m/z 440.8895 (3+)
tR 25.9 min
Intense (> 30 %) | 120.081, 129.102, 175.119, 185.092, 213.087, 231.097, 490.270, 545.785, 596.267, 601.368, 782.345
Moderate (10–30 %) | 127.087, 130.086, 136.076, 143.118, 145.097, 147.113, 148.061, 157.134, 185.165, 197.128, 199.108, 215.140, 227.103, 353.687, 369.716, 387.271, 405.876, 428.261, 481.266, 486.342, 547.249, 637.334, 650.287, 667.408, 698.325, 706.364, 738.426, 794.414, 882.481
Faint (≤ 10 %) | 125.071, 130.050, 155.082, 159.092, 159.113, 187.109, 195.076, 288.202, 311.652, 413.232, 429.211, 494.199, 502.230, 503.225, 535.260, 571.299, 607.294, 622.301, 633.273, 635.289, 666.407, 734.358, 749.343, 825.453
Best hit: DPEPGSHDVVIR, probability 0.99
PTMs: none | Error: -0.2 ppm | Intensity explained: 34% | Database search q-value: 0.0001 | Observed mass: 1319.647 Da
Fragment matches:
- y1+, 175.12
- y2+, 288.20
- y3+, 387.27
- y4+, 486.34
- y5+, 601.37
- y6+, 738.43
- y6++, 369.72
- y7+, 825.45
- y7++, 413.23
- y8+, 882.48
- y9++, 490.27
- b2+, 213.09
- y9-H2O++, 481.27
- y10-H2O++, 545.79
- b2-H2O+, 195.08
- a2+, 185.09
- internal PGSHD, 494.20

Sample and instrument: Sample conditions: organism: Metallosphaera javensis; material: whole cells; treatment: none (host monoculture). Proteolysis was carried out with trypsin. Recorded with HCD fragmentation (instrument: Orbitrap Exploris 480).